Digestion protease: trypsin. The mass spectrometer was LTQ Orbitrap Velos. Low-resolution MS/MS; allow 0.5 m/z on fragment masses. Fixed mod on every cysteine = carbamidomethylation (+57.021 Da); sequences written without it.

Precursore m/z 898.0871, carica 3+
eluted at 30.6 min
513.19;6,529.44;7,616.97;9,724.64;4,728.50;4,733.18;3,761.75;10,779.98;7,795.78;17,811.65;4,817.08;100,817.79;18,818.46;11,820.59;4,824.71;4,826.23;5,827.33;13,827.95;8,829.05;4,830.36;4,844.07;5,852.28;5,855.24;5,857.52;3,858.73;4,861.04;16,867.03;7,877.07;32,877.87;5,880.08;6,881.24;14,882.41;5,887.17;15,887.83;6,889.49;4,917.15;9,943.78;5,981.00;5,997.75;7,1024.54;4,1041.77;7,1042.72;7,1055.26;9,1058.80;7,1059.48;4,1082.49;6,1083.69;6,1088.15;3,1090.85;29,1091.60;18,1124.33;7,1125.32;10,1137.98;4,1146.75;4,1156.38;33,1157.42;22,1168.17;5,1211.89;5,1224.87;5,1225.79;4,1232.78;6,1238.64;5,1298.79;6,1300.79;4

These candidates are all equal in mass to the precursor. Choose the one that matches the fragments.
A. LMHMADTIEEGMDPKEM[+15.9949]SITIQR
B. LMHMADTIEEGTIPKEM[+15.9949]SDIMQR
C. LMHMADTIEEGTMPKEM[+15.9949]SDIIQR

C, that is, LMHMADTIEEGTMPKEM[+15.9949]SDIIQR. Ion types: b and y; matched: 11 for A, 10 for B and 16 for C.

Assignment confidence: 90%
Could also be: LMHMADTIEEGTM[+15.9949]PKEMSDIIQR, 5%
Fragment ions for the first candidate: b4+ 513.19 | y4+ 529.44 | y10++ 616.97 | y13++ 761.75 | y21+++ or y14-H2O++ 817.08 | y18++ 1055.26 | y19++ 1090.85 | y20++ 1156.38